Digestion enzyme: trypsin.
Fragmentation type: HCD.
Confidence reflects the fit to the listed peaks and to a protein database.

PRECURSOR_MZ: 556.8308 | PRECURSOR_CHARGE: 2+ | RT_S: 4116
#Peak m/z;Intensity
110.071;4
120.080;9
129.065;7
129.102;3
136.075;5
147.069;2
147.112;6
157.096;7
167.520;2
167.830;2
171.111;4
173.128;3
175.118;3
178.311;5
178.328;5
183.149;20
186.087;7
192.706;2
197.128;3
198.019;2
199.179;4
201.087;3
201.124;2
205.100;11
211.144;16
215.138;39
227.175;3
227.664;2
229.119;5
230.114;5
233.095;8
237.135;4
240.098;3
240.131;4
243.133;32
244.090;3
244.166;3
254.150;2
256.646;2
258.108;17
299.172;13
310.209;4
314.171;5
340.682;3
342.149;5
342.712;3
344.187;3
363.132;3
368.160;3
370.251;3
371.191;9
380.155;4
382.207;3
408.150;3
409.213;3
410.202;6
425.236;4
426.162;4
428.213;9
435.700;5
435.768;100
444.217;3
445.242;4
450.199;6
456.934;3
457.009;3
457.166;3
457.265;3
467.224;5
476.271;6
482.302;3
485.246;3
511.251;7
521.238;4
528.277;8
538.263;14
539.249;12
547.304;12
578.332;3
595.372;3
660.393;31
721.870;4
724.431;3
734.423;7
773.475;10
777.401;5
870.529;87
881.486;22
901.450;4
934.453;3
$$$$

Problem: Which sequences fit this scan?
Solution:
1. IEPILASLEK: secure, 99%

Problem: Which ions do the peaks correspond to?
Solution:
y1-H2O+ 129.102
y1+ 147.112
internal-SL-CO 173.128
internal-PI-CO 183.149
internal-IL-CO 199.179
internal-SL 201.124
internal-PI 211.144
a2+ 215.138
internal-IL 227.175
b2+ 243.133
y8++ 435.768
y4+ 476.271
y5+ 547.304
y6+ 660.393
y7+ 773.475
y8+ 870.529